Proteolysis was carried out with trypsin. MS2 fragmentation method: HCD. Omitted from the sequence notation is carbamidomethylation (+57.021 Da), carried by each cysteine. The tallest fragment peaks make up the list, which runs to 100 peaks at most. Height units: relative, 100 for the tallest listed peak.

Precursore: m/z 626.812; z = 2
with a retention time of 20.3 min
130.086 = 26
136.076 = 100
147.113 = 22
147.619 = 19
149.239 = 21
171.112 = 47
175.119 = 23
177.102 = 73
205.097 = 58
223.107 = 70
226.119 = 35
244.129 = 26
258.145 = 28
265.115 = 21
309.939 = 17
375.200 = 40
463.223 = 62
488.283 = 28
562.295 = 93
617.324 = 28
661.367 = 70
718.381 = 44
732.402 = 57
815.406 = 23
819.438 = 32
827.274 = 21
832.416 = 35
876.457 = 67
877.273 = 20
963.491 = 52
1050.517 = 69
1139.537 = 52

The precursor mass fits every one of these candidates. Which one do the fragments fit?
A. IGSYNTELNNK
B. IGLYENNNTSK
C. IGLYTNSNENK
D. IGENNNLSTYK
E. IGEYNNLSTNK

Option: A; peptide: IGSYNTELNNK. Matched b and y ion counts: 9 for A, 3 for B, 3 for C, 3 for D and 4 for E.

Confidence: 99%
Labelled peaks:
* 130.086 = y1-NH3
* 136.076 = Y immonium
* 147.113 = y1
* 171.112 = b2
* 244.129 = y2-NH3
* 258.145 = b3
* 375.200 = y3
* 488.283 = y4
* 617.324 = y5
* 718.381 = y6
* 832.416 = y7
* 1139.537 = y10